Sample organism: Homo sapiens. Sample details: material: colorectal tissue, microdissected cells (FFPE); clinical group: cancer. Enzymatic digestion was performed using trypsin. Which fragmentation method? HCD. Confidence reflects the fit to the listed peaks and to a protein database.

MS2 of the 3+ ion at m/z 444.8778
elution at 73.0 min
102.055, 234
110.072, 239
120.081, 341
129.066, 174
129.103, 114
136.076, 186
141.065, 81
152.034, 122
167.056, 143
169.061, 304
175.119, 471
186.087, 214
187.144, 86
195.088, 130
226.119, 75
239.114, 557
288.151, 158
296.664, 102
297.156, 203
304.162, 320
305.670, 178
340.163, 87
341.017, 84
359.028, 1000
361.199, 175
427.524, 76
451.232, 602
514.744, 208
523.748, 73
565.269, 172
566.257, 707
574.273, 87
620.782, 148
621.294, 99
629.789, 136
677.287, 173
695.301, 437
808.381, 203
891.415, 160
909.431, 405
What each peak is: y1 +R 175.119, y2 +Q(deam) 304.162, y3 +F 451.232, y3 2+ 226.119, y4 +D 566.257, y5 +E 695.301, y6 +L 808.381, y7 +T 909.431, y8 2+ +H 523.748, y9 2+ +T 574.273, b2 +GQ 186.087, y5-H2O 677.287, y7-H2O 891.415, y8-H2O 2+ 514.744, y9-H2O 2+ 565.269, y10-NH3 2+ 629.789, b2-NH3 169.061, b6-NH3 621.294, internal TH 239.114, internal THT 340.163, imm(E) 102.055, imm(H) 110.072, imm(F) 120.081
Likeliest peptide: GQTHTLEDFQ(deam)R 99%
Molecular formula: C56H85N17O21
Calculated mass: 1331.6106 Da
Mass error: +0.7 ppm
Cleavages seen: 9 of 10
Residues the ladder does not order: G1-Q2